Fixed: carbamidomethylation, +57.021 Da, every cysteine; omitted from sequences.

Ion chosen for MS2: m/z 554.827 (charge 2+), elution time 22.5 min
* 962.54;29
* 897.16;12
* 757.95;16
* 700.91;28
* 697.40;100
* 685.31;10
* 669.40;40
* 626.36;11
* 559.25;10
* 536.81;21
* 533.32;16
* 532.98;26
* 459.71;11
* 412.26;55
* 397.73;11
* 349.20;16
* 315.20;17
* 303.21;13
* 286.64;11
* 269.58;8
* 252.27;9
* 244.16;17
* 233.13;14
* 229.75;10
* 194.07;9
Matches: {"RVLEQAPPAK": "90%"}
Mods: none | Source protein: Putative vacuolar protein sorting-associated protein (CTHT_0023300, G0S4R9) | Taxon: Chaetomium thermophilum | Observed mass: 1107.639 Da
Identified fragments: {"697.40": "b6", "412.26": "y4", "669.40": "a6", "962.54": "b9", "315.20": "y3", "349.20": "b6^2", "397.73": "b7^2", "626.36": "b5"}

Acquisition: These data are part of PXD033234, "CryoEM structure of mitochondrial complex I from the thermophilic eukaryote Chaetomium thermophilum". The biological material was derived from Thermochaetoides thermophila. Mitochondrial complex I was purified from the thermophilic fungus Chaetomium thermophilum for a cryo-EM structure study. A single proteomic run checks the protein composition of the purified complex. Sample details: material: purified mitochondrial complex I. Digest: trypsin. Data were collected with HCD fragmentation on Orbitrap Fusion Lumos.